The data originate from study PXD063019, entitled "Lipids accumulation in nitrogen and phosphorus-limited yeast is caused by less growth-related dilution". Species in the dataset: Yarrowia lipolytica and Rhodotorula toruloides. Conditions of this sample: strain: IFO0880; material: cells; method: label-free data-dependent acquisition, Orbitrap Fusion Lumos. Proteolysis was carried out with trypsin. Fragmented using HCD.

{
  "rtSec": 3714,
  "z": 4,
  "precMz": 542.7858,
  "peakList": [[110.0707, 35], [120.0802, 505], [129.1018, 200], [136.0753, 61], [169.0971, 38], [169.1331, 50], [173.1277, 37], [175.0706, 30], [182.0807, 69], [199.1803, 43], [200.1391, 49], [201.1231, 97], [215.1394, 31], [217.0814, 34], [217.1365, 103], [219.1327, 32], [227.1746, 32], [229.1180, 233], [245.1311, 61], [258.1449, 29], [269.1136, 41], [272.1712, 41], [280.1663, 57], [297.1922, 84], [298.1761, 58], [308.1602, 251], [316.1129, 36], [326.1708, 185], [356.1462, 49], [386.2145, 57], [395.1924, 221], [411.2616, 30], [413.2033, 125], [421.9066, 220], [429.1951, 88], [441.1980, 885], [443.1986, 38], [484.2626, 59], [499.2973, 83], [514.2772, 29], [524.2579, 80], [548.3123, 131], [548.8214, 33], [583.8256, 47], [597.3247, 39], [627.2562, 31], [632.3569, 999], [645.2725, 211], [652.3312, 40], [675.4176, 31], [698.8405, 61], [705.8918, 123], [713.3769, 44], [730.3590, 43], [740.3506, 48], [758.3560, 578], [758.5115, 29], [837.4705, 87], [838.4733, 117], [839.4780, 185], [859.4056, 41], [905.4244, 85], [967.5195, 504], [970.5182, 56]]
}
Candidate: KEEEELFPAKPEEILNPR
Certainty: secure, 99%
Other contenders: none found
Mods: none | Formula: C97H154N24O32 | Monoisotopic mass: 2167.1161 Da | Mass error: -0.9 ppm | Explained intensity: 51% | Backbone bonds with an ion: 10 of 17
Fragment assignments: 272.1712 [y2], 386.2145 [y3], 499.2973 [y4], 967.5195 [y8], 484.2626 [y8^2], 548.3123 [y9^2], 583.8256 [y10^2], 632.3569 [y11^2], 421.9066 [y11^3], 705.8918 [y12^2], 258.1449 [b2], 645.2725 [b5], 758.3560 [b6], 905.4244 [b7], 627.2562 [b5-H2O], 740.3506 [b6-H2O], 730.3590 [a6], 169.0971 [internal-PA], 199.1803 [internal-IL-CO], 200.1391 [internal-AK], 227.1746 [internal-IL], 297.1922 [internal-PAK], 356.1462 [internal-PEE], 652.3312 [internal-PAKPEE], 120.0802 [F immonium]